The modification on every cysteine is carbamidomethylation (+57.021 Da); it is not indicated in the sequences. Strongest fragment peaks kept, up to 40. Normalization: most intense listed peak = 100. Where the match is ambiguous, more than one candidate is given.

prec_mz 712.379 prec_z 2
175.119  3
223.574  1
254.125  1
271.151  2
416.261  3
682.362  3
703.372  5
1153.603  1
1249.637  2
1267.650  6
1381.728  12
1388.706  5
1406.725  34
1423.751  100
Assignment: NRPRPSGNEGAIR
How sure: probable, 90%
Modifications: none | Elemental formula: C57H98N24O19 | Calculated monoisotopic mass: 1422.7440 Da | Share of listed intensity explained: 65% | Bonds covered: 3 of 12 | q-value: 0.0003 | Protein match: Suppressor protein STM1 (STM1, P39015) | Residues: 50-62 | Neutral mass: 1422.743 Da | Order not fixed by the main ion series: N1-R2, P3-E9, G10-I12
Interpreted peaks: {"175.12": "y1", "254.13": "b2-17", "271.15": "b2", "416.26": "y4", "703.37": "precursor-18^2", "1153.60": "y11", "1249.64": "b12", "1423.75": "precursor"}

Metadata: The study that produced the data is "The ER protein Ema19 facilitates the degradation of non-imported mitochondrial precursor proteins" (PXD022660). Species in the dataset: Chlamydomonas reinhardtii and Saccharomyces cerevisiae. Experimental condition: material: cell lysate; medium: full medium with 2% glucose; extract: GFP-Trap co-immunoprecipitation, on-bead tryptic digest. The proteins were cleaved with trypsin. For these measurements the instrument was Q Exactive HF. Multiply charged fragments may be listed at their singly charged m/z, since the data were charge-deconvoluted.